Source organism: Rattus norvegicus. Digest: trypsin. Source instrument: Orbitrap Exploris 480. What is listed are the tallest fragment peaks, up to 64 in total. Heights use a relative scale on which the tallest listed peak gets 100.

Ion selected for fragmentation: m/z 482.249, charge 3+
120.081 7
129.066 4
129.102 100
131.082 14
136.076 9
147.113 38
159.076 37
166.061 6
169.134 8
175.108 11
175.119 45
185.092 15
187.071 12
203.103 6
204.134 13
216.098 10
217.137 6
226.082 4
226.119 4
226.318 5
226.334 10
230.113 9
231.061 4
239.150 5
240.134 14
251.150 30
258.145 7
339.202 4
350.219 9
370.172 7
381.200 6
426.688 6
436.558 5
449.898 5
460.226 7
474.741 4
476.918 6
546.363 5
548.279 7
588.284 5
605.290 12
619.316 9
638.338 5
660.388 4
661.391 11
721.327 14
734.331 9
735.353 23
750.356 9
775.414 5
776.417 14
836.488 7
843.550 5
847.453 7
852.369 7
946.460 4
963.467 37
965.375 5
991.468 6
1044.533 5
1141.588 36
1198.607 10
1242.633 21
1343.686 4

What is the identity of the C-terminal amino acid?
Arginine (R)

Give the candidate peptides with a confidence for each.
TTTPSRYPQHTR
Estimated confidence: near certain
Lower-ranked matches: n/a

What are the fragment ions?
y1 (175.12), y5 (638.34), y8 (1044.53), y9 (1141.59), y9^3+ (381.20), y10 (1242.63), y11 (1343.69), b2 (203.10), b2-H2O (185.09), a2 (175.11), imm Y (136.08)